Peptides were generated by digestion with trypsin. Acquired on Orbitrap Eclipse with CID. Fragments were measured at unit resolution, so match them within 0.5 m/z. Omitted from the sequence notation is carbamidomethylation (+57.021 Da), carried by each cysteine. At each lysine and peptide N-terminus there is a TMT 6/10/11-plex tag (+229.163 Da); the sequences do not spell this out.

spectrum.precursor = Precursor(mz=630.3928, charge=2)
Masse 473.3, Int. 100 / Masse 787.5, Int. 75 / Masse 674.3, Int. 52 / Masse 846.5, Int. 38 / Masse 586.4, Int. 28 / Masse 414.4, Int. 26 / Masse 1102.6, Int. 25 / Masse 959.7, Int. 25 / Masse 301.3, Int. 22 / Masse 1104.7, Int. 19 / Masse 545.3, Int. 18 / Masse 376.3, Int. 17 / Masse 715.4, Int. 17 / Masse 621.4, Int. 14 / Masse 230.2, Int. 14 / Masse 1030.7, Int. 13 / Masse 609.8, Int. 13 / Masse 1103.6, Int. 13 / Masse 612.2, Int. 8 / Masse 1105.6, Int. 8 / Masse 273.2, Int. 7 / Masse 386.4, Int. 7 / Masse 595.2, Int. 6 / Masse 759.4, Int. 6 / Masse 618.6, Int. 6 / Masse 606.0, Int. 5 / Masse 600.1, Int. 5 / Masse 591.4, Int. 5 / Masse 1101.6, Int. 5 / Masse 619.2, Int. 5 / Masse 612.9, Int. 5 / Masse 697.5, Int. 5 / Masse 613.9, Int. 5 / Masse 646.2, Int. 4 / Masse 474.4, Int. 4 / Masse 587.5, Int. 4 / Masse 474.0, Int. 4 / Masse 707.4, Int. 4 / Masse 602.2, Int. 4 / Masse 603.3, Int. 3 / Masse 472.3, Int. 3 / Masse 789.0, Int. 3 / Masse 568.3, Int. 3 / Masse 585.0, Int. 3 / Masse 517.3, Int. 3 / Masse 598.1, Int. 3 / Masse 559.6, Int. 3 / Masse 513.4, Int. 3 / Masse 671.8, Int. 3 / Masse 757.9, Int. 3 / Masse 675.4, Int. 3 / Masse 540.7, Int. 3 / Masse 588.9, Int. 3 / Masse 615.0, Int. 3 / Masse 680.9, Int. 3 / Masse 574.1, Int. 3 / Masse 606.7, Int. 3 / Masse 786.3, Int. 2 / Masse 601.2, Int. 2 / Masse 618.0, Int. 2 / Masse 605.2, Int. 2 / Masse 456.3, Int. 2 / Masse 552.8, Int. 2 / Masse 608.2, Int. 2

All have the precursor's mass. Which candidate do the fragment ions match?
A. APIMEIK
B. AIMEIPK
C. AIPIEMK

The answer is AIMEIPK, option B. Tally of matched b and y ions: 4 for A, 11 for B and 5 for C.

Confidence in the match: 0.99
Fragment annotation:
  273.2 a1
  301.3 b1
  376.3 y1
  386.4 a2
  414.4 b2
  456.3 y2-NH3
  473.3 y2
  545.3 b3
  568.3 y3-H2O
  586.4 y3
  587.5 y3 iso1
  621.4 p-H2O^2
  674.3 b4
  675.4 b4 iso1
  697.5 y4-H2O
  715.4 y4
  787.5 b5
  846.5 y5
  959.7 y6